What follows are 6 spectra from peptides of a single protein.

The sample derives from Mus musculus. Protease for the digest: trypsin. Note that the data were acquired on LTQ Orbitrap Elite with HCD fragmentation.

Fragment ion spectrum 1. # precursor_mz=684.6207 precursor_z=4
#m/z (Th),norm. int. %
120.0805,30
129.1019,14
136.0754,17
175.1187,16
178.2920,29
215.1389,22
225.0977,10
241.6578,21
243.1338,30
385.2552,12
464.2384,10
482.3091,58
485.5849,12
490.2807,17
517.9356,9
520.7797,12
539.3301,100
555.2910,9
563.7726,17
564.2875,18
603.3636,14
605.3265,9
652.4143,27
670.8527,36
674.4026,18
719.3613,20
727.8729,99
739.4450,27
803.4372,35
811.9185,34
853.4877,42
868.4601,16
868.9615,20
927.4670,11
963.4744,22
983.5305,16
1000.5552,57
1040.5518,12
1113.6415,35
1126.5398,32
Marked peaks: y5+ 539.3301 | b13++ 727.8729 | y4+ 482.3091 | y9+ 1000.5552 | y8+ 853.4877 | b12++ 670.8527 | y10+ 1113.6415 | b15++ 811.9185 | imm(F) 120.0805 | y6+ 652.4143 | y7+ 739.4450 | y4++ 241.6578 | b16++ isotope 868.9615 | b13-NH3++ 719.3613 | b16++ 868.4601 | y1+ 175.1187 | y9-NH3+ 983.5305 | b13+++ 485.5849 | b9+ 1040.5518 | b9++ 520.7797 | y3+ 385.2552 | b8+ 927.4670 | b2+ 225.0977 | b8++ 464.2384 | b14+++ 517.9356 | b10-H2O++ 555.2910
Likeliest peptide: SHKLFENALSVNNPALFNSLGPPLR
Confidence: near certain

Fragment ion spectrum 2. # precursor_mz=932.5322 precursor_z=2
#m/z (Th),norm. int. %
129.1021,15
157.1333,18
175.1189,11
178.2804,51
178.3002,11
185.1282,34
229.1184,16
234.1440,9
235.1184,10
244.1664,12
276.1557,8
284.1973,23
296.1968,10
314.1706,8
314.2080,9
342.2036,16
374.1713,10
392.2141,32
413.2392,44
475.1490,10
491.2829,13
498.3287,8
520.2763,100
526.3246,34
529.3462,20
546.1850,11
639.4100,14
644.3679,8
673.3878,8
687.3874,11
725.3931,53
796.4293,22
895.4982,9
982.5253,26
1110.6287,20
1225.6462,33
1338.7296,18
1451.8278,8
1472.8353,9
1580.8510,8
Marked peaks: y7+ 725.3931 | b4+ 413.2392 | b2+ 185.1282 | b5+ 526.3246 | y12+ 1225.6462 | y4+ 392.2141 | y10+ 982.5253 | b3+ 284.1973 | y8+ 796.4293 | y11+ 1110.6287 | y13+ 1338.7296 | a2+ 157.1333 | VE internal 229.1184 | LVE internal 342.2036 | y1-H2O+ 129.1021 | b6+ 639.4100 | y5+ 491.2829 | b13++ 687.3874 | PH internal 235.1184 | y9+ 895.4982 | y2+ 234.1440 | b14+ 1472.8353 | a5+ 498.3287 | y14+ 1451.8278 | y15+ 1580.8510
Likeliest peptide: ALVELIDKSVAPHVSASK
Confidence: near certain

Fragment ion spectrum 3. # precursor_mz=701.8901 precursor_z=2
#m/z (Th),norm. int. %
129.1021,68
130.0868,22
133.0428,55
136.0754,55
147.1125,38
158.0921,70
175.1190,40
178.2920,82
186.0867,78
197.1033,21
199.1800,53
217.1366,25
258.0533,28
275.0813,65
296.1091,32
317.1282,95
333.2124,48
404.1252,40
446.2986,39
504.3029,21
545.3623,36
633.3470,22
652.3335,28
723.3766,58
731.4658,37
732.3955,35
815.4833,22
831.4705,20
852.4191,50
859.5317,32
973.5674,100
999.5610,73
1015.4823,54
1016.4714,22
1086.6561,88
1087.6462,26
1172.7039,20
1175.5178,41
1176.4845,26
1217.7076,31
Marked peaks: y9+ 973.5674 | b3+ 317.1282 | y10+ 1086.6561 | b2+ 186.0867 | a2+ 158.0921 | y1-H2O+ 129.1021 | y3+ 333.2124 | y4+ 446.2986 | y1+ 147.1125 | y7+ 731.4658 | y5+ 545.3623 | y8+ 859.5317 | y11+ 1217.7076 | y1-NH3+ 130.0868
Likeliest peptide: NAMLNQSVVLSVK
Confidence: near certain

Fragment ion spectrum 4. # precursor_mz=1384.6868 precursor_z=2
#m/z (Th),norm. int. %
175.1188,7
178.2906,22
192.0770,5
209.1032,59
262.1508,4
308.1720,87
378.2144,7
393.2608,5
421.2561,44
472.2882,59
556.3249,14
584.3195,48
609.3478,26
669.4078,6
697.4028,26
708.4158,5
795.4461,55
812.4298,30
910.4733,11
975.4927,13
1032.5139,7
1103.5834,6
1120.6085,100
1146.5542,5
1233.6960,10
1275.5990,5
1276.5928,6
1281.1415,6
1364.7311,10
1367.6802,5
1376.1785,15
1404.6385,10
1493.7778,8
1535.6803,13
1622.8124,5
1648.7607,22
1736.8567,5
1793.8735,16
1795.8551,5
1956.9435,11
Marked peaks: y10+ 1120.6085 | b3+ 308.1720 | b2+ 209.1032 | y4+ 472.2882 | y7+ 795.4461 | b5+ 584.3195 | b4+ 421.2561 | b7+ 812.4298 | y5+ 609.3478 | b6+ 697.4028 | b14+ 1648.7607 | y16+ 1793.8735 | p-NH3++ 1376.1785 | a5+ 556.3249 | b8+ 975.4927 | b13+ 1535.6803 | y8+ 910.4733 | y17+ 1956.9435 | y12+ 1364.7311 | y11+ 1233.6960 | b12+ 1404.6385 | y13+ 1493.7778 | b9+ 1032.5139 | y1+ 175.1188 | b11+ isotope 1276.5928 | a6+ 669.4078 | y10-NH3+ 1103.5834 | y14+ 1622.8124 | y15+ 1736.8567 | b10+ 1146.5542 | y6+ 708.4158 | a4+ 393.2608 | b11+ 1275.5990 | y2+ 262.1508
Likeliest peptide: AHVLYIDYGNEEMIPIDSVHPLSR
Confidence: near certain

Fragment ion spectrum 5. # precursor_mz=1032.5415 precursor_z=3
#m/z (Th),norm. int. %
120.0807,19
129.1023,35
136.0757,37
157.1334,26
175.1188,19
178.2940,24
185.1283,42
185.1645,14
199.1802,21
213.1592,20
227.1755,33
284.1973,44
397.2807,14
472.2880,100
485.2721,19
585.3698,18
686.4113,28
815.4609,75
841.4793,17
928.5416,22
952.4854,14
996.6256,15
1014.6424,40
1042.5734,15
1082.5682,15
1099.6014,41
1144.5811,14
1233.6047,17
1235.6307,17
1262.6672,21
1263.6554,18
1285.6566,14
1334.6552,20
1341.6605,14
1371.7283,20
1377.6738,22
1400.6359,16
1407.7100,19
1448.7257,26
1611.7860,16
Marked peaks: y4+ 472.2880 | y7+ 815.4609 | b3+ 284.1973 | b2+ 185.1283 | y10+ 1099.6014 | imm(Y) 136.0757 | y6+ 686.4113 | a2+ 157.1334 | y13+ 1448.7257 | y12+ 1377.6738 | y8+ 928.5416 | y11+ 1262.6672 | b13+ 1371.7283 | IV internal 213.1592 | y1+ 175.1188 | y5+ 585.3698 | y14+ 1611.7860 | y10-NH3+ 1082.5682 | y9+ 1042.5734 | b11+ 1144.5811 | b4+ 397.2807 | IV-CO internal 185.1645 | y23++ 1285.6566 | y24-NH3++ 1341.6605
Likeliest peptide: AIVLETSESDVKVLYADYGNIETLPLSR
Confidence: near certain

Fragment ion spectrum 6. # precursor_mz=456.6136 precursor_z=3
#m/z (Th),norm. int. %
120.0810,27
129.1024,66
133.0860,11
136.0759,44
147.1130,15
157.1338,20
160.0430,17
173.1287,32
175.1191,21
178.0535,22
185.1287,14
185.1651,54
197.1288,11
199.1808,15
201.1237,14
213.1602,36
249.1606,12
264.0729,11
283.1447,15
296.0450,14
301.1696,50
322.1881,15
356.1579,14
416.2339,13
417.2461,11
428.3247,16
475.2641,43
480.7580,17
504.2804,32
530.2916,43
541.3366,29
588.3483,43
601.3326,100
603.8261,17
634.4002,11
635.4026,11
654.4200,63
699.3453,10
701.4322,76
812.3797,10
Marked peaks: y6+ 601.3326 | y1-H2O+ 129.1024 | b6+ 654.4200 | y6++ 301.1696 | y5+ 504.2804 | b5+ 541.3366 | a2+ 157.1338 | y1+ 147.1130 | b2+ 185.1287 | PSGN internal 356.1579 | y4+ 417.2461
Likeliest peptide: ALVKEILPSGNVK
Confidence: near certain

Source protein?
Tudor domain-containing protein 1 (Tdrd1, Q99MV1).

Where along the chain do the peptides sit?
SHKLFENALSVNNPALFNSLGPPLR (135-159), AHVLYIDYGNEEMIPIDSVHPLSR (339-362), ALVELIDKSVAPHVSASK (643-660), ALVKEILPSGNVK (776-788), AIVLETSESDVKVLYADYGNIETLPLSR (1002-1029), NAMLNQSVVLSVK (1069-1081).

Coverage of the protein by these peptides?
121 of 1172 residues (10%).